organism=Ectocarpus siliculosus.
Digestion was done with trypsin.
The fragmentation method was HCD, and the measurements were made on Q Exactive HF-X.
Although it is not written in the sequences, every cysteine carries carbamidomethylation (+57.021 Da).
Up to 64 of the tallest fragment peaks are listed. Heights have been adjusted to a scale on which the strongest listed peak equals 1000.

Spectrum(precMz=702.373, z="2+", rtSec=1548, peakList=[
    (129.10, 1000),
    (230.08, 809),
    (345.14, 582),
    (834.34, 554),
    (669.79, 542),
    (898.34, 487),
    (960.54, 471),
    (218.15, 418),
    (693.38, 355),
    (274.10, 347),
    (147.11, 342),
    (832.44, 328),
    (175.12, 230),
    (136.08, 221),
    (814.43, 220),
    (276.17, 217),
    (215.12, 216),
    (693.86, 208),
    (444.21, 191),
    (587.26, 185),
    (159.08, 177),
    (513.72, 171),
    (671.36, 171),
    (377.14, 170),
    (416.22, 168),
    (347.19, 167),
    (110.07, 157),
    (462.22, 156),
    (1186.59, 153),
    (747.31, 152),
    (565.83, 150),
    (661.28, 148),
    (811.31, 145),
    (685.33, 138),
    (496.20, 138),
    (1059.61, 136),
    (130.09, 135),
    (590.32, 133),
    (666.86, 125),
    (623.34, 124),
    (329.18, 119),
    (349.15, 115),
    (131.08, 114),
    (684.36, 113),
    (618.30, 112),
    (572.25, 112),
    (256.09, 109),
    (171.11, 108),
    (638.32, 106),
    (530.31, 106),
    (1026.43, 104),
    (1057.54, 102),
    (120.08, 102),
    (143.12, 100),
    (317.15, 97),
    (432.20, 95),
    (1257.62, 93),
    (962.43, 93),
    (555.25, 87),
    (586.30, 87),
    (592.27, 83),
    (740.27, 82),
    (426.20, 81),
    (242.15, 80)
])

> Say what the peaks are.
147.11: y1, 218.15: y2, 347.19: y3, 462.22: y4, 590.32: y5, 832.44: y7, 960.54: y8, 1059.61: y9, 530.31: y9^2+, 565.83: y10^2+, 623.34: y11^2+, 666.86: y12^2+, 159.08: b2, 274.10: b3, 345.14: b4, 444.21: b5, 814.43: b8, 1057.54: b10, 1186.59: b11, 1257.62: b12, 129.10: y1-H2O, 130.09: y1-NH3, 329.18: y3-H2O, 256.09: b3-H2O, 426.20: b5-H2O, 131.08: a2, 317.15: a4, 416.22: a5, 693.86: p-NH3^2+, 143.12: internal AV-CO, 171.11: internal AV

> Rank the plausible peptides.
#1 ASDAVKEIKDEAK (0.99)

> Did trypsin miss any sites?
2 missed: after K6 and K9.

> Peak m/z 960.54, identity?
What appears at m/z 960.54 is y8, namely the last 8 residues (KEIKDEAK), charge 1+.

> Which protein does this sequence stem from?
Uncharacterized protein (Esi_0020_0173, D8LI03), residues 185 to 197.